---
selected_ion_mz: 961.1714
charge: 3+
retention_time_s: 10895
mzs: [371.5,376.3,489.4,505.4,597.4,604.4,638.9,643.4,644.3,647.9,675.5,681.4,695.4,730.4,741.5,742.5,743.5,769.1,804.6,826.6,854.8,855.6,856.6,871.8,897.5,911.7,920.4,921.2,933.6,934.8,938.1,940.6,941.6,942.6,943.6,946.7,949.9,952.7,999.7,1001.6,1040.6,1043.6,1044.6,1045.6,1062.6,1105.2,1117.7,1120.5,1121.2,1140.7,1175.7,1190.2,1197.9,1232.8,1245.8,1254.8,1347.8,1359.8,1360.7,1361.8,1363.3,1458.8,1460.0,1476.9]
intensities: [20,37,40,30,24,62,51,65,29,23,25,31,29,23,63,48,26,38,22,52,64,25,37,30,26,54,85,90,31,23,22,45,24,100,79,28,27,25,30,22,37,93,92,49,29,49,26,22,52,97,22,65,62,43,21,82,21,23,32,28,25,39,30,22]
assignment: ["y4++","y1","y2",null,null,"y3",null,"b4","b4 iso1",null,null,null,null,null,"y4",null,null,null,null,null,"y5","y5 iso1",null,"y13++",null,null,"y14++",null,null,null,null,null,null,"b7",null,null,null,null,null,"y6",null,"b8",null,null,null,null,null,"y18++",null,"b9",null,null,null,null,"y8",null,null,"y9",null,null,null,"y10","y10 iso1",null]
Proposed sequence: [TMT6plex]-AS[Formyl]LNPSDTPPSVVNEDFLHDLK[TMT6plex], 80%
Precursor neutral mass: 2880.492 Da

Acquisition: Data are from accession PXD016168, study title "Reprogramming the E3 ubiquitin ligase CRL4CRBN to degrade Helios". The sample originates from Homo sapiens. Sample conditions: run type: fraction series; strain: Jurkat; material: cells; health: T-cell acute lymphoblastic leukemia cell line; time: 4 hours; tmt channels: vehicle (DMSO) x3, ALV1 1 µM, ALV2 1 µM; fraction: 18. Proteins were proteolysed with trypsin. Spectra were recorded on Orbitrap Fusion Lumos using CID fragmentation. Fragment m/z values are accurate only to about 0.5.